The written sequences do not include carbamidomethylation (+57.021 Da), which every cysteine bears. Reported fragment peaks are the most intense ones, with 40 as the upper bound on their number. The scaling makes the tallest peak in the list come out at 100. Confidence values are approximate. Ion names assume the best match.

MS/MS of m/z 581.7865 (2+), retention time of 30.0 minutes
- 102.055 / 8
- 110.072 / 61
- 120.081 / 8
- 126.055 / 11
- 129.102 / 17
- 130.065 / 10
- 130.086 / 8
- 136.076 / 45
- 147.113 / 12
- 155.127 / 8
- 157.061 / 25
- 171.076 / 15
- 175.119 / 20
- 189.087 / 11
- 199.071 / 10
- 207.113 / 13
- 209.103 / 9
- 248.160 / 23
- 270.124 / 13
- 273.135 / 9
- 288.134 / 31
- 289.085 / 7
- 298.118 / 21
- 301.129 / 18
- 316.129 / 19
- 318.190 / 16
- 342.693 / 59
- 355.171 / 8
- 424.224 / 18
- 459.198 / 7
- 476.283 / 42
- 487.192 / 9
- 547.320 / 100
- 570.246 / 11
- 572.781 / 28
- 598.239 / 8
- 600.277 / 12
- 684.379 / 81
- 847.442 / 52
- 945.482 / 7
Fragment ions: y1 +R at 175.119; y4 +SLT at 476.283; y5 +A at 547.320; y6 +H at 684.379; y6^2+ at 342.693; y7 +Y at 847.442; y7^2+ at 424.224; b2 +EW at 316.129; b2-H2O at 298.118; b4-H2O at 598.239; a1 at 102.055; a2 at 288.134; p-H2O^2+ at 572.781; internal-HA at 209.103; internal-YH-CO at 273.135; internal-YH at 301.129; internal-YHAS at 459.198; imm(H) at 110.072; imm(Y) at 136.076
Leading candidate: EWYHASLTR
Confidence in the match: near certain
PTMs: none
Chemical formula: C53H75N15O15
Precursor mass error: +1.5 ppm
Intensity explained: 71%
Bond coverage: 5 of 8
Taxon: Homo sapiens
Measured neutral mass: 1161.558 Da

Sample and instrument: The material is from Homo sapiens. Conditions of this sample: strain: HEK293; material: cells; extract: total proteome; method: SILAC labelling; fraction: 04. The protein sample was treated with trypsin for digestion. These are HCD spectra.